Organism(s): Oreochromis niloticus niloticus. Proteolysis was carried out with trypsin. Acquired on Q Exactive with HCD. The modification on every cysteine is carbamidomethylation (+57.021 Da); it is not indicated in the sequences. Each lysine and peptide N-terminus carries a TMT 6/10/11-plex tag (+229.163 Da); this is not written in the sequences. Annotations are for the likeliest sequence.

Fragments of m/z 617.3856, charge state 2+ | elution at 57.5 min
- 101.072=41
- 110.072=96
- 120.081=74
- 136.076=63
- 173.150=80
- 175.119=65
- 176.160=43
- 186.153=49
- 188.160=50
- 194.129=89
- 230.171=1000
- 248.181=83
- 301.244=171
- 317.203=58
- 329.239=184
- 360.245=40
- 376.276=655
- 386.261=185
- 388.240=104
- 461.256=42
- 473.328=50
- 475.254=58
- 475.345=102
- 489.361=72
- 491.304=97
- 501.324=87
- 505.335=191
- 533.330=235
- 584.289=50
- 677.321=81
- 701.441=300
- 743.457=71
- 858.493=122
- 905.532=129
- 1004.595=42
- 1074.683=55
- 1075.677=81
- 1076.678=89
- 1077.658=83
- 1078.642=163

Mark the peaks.
y1 (376.276), y2 (491.304), y4 (701.441), y6 (905.532), b1 (329.239), b2 (386.261), b3 (533.330), b6 (858.493), a1 (301.244), a3 (505.335), immonium F (120.081), intact tag (230.171)

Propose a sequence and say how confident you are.
VGFPIDK
Certainty: 98%
Alternative assignments: n/a

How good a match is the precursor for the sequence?
+2.6 ppm, based on a calculated m/z of 617.3840.

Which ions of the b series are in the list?
b1, b2, b3 and b6.